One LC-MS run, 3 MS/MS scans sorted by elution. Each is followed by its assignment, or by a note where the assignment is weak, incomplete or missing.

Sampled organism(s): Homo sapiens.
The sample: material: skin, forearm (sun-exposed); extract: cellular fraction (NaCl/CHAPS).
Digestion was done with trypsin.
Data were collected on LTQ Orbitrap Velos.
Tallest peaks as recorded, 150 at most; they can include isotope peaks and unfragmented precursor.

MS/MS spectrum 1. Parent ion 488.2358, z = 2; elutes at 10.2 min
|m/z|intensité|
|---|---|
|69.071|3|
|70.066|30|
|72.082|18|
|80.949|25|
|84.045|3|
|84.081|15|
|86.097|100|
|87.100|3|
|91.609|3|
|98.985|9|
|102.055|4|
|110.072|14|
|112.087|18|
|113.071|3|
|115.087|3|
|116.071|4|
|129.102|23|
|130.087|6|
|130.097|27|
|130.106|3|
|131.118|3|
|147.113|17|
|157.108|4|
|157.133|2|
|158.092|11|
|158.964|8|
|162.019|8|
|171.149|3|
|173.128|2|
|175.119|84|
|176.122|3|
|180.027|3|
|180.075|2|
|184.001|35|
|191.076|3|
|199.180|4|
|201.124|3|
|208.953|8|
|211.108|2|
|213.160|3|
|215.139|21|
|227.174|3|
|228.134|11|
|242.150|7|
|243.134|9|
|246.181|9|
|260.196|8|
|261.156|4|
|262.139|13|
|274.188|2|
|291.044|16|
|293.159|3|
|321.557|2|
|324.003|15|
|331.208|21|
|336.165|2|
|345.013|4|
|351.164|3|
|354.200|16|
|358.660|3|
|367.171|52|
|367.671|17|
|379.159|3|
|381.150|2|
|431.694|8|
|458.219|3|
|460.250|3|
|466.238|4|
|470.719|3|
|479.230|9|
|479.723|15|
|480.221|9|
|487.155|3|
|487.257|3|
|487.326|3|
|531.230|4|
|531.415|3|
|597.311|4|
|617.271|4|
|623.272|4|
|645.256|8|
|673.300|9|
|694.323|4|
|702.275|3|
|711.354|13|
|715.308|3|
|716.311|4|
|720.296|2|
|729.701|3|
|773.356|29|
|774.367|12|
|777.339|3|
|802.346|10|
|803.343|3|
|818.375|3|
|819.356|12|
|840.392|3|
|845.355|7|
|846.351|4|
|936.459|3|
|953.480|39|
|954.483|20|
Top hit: IENHEGVR + a sodium ion in place of a proton (+21.982 Da) (site open) (90%)
Peak identities:
imm L/I: 86.097
y1: 175.119
y3: 331.208
imm R-17: 112.087
imm V: 72.082
p-17^2: 479.723
imm H: 110.072
y6: 711.354
y1-17: 158.092
p-18^2: 479.230
p-17^2 13C: 480.221
b5: 645.256
y7^2: 431.694
y7-17: 845.355
y5: 597.311
imm E: 102.055
y1-18: 157.108
y6-17: 694.323
y7-17 13C: 846.351
y4: 460.250
y1 13C: 176.122
b3: 379.159
imm E-18: 84.045
b6: 702.275
a3: 351.164
imm L/I 13C: 87.100
y2: 274.188
int. NHE: 381.150

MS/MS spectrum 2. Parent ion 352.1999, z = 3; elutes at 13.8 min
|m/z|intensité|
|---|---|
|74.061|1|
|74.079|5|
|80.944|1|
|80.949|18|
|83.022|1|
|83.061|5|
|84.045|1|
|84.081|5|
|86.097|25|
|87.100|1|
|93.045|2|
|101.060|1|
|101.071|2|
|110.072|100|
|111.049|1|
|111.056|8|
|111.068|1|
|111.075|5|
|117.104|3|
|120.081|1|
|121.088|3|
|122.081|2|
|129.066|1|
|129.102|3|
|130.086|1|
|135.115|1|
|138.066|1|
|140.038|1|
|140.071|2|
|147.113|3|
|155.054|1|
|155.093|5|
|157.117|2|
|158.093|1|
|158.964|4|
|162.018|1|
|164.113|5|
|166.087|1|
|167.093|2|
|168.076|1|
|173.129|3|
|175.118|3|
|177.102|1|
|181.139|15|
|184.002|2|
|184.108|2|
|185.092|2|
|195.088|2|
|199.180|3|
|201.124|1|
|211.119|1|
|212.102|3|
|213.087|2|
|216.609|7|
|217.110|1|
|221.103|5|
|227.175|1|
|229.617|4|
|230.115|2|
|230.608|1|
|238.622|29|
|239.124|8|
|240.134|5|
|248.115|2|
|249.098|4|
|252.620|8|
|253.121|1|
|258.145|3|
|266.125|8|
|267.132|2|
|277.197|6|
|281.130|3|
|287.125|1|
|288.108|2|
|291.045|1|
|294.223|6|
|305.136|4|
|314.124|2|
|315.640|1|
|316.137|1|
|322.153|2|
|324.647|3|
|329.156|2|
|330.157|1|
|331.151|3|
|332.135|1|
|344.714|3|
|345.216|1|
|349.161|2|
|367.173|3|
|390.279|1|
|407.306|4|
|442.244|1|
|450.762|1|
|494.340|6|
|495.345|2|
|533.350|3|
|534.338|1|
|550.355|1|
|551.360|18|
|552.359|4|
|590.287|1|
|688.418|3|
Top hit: HQTHGSLLR[Label:13C(6)] (99%)
Peak identities:
imm H: 110.072
imm L/I: 86.097
y5: 551.360
y1: 181.139
b4^2: 252.620
b2: 266.125
y2: 294.223
y4: 494.340
y2-17: 277.197
int. GSL-18: 240.134
y1-17: 164.113
b2-17: 249.098
y3: 407.306
y5 13C: 552.359
y6^2: 344.714
int. QT-18: 212.102
int. GSL: 258.145
int. SL-28: 173.129
b3: 367.173
y6: 688.418
y5-18: 533.350
int. LL-28: 199.180
b5^2: 281.130
b6^2: 324.647
b2-18: 248.115
imm Q: 101.071
int. HG: 195.088
b3-18: 349.161
y4 13C: 495.345
int. HG-28: 167.093
int. QT: 230.115
imm Q-17: 84.045
b4^2 13C: 253.121
int. SL: 201.124
imm L/I 13C: 87.100
y5-17: 534.338
b6-18^2: 315.640
b6-17^2: 316.137
y3-17: 390.279
int. LL: 227.175
y6^2 13C: 345.216
imm T: 74.061

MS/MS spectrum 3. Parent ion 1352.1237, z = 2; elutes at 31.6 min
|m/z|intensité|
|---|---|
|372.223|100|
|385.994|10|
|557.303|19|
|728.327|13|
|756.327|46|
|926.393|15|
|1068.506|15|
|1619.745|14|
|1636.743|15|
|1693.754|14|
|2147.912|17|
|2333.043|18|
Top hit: GAP[Oxidation]GDRGEP[Oxidation]GPP[Oxidation]GPAGFAGPP[Oxidation]GADGQPGAK (30%)
Peak identities:
y4: 372.223
b8: 756.327
y6: 557.303
b18: 1636.743
b10: 926.393
b19: 1693.754
a8: 728.327